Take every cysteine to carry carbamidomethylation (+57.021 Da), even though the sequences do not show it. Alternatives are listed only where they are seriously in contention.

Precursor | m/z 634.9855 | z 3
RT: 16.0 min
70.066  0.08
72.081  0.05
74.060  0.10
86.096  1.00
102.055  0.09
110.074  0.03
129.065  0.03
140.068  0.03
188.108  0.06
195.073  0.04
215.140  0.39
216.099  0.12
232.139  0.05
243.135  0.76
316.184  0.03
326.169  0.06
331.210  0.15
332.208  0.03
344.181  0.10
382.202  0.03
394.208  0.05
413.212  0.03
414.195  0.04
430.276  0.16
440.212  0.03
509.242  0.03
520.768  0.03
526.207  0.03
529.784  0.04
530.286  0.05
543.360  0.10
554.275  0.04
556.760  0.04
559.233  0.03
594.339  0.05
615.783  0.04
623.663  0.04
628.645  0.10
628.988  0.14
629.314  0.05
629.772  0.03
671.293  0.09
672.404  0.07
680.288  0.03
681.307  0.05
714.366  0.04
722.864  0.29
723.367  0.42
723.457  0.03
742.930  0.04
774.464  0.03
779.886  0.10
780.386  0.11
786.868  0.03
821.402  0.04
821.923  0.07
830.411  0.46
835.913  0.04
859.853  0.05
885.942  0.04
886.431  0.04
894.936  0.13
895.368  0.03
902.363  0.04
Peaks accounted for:
mz,ion
86.096,imm. L/I
243.135,b2+
830.411,y14++
723.367,y12++ 13C
215.140,a2+
722.864,y12++
430.276,y4+
331.210,y3+
894.936,y15++
216.099,internal-TN
780.386,y13++ 13C
543.360,y5+
628.645,p-H2O+++
344.181,b3+
779.886,y13++
74.060,imm. T
102.055,imm. E
671.293,b11-H2O++
70.066,imm. P
672.404,y6+
326.169,b3-H2O+
232.139,y2+
72.081,imm. V
821.402,y14-H2O++
615.783,b10++
886.431,y15-NH3++
835.913,b14++
316.184,a3+
680.288,b11++
440.212,b4-H2O+
Match: IETNPCREETEIVVGR isolated at M+1
Assignment confidence: fairly confident
PTMs: only the fixed ones
Theoretical neutral mass: 1900.9313 Da
Observed mass: 1901.935 Da (M+1 peak)
Residues whose order the peaks leave open: P5-T10, G15-R16

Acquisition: Proteolysis was carried out with trypsin. The fragments were produced by CID.